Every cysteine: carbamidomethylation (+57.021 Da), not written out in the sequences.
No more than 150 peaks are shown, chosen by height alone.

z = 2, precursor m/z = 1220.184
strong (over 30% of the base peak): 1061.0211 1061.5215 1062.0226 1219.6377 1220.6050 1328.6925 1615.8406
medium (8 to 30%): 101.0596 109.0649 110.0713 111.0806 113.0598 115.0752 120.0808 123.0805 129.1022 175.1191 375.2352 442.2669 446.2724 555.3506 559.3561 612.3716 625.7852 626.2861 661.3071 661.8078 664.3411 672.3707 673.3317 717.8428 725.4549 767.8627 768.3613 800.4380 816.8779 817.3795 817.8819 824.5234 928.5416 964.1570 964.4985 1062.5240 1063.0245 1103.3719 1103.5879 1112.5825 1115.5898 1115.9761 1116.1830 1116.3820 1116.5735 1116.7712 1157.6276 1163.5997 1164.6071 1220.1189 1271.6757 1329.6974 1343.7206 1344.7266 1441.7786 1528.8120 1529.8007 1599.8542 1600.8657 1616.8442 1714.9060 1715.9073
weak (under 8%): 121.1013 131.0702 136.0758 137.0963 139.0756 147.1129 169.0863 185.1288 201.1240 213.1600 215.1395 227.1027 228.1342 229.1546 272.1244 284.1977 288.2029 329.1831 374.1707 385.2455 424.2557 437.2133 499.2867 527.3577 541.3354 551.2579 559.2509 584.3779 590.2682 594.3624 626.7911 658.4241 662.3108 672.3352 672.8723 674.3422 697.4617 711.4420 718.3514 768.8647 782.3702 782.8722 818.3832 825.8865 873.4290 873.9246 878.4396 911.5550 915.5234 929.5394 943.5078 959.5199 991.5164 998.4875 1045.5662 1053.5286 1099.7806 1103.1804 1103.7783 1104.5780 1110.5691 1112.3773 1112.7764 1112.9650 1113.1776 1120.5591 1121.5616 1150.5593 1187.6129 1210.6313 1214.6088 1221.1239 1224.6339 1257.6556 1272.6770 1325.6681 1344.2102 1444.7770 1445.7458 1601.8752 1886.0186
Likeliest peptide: AVITGLGIVSSIGNNQQEVLASLR
Certainty: 99%
Modifications: none
Elemental formula: C105H183N31O35
Monoisotopic mass: 2438.3493 Da
Ions assigned:
y1 175.1191
GLG internal 228.1342
b3 284.1977
y2 288.2029
TGLG internal 329.1831
y3 375.2352
b4 385.2455
b5-H2O 424.2557
b5 442.2669
y4 446.2724
a6 527.3577
b6 555.3506
y5 559.3561
a7 584.3779
b7-H2O 594.3624
b7 612.3716
y6 658.4241
a8 697.4617
b8 725.4549
b9 824.5234
b10 911.5550
y8 915.5234
y10 1157.6276
y11 1271.6757
y11 M+1 1272.6770
y12 1328.6925
y12 M+1 1329.6974
y13 1441.7786
y14 1528.8120
y15 1615.8406
y15 M+1 1616.8442
y16 1714.9060
y16 M+1 1715.9073

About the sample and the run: The peptides come from proteins digested with trypsin. How were the spectra acquired? On Orbitrap Exploris 480, using HCD.